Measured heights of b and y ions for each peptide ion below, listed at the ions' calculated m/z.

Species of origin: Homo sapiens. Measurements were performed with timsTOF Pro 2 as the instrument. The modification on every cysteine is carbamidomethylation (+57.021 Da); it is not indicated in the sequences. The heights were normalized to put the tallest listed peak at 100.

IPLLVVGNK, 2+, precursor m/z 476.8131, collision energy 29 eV
ion at 211.144, 25 "b2"
ion at 261.156, 28 "y2"
ion at 318.177, 38 "y3"
ion at 324.228, 17 "b3"
ion at 417.246, 31 "y4"
ion at 516.314, 30 "y5"
ion at 536.381, 18 "b5"
ion at 629.398, 100 "y6"
ion at 742.482, 39 "y7"
ion at 806.513, 22 "b8"
ion at 839.535, 47 "y8"

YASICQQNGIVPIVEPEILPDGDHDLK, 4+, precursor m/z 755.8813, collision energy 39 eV
ion at 260.197, 66 "y2"
ion at 322.140, 81 "b3"
ion at 375.224, 61 "y3"
ion at 435.224, 93 "b4"
ion at 448.709, 51 "y8++"
ion at 505.251, 81 "y9++"
ion at 512.283, 70 "y4"
ion at 561.793, 68 "y10++"
ion at 595.254, 73 "b5"
ion at 626.314, 49 "y11++"
ion at 627.310, 65 "y5"
ion at 674.841, 62 "y12++"
ion at 684.331, 54 "y6"
ion at 723.313, 38 "b6"
ion at 788.896, 56 "y14++"
ion at 799.358, 62 "y7"
ion at 845.438, 31 "y15++"
ion at 851.372, 56 "b7"
ion at 893.965, 100 "y16++"
ion at 896.411, 99 "y8"
ion at 943.499, 78 "y17++"
ion at 1009.495, 39 "y9"
ion at 1022.436, 57 "b9"
ion at 1085.573, 54 "y20++"
ion at 1122.579, 31 "y10"
ion at 1135.520, 36 "b10"
ion at 1149.602, 31 "y21++"
ion at 1234.589, 24 "b11"
ion at 1251.622, 38 "y11"
ion at 1348.674, 51 "y12"
ion at 1477.717, 42 "y13"
ion at 1576.785, 24 "y14"

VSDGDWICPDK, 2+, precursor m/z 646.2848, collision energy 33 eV
ion at 359.193, 27 "y3"
ion at 474.183, 19 "b5"
ion at 519.223, 100 "y4"
ion at 632.307, 27 "y5"
ion at 660.262, 25 "b6"
ion at 773.346, 20 "b7"
ion at 818.387, 32 "y6"
ion at 933.377, 27 "b8"
ion at 933.413, 61 "y7"
ion at 990.435, 59 "y8"
ion at 1105.462, 84 "y9"
ion at 1192.494, 37 "y10"

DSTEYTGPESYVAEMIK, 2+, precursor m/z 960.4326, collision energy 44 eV
ion at 433.157, 48 "b4"
ion at 520.280, 94 "y4"
ion at 591.317, 88 "y5"
ion at 690.385, 41 "y6"
ion at 697.268, 96 "b6"
ion at 853.449, 52 "y7"
ion at 1166.576, 100 "y10"
ion at 1223.598, 56 "y11"
ion at 1324.645, 67 "y12"
ion at 1329.548, 35 "b12"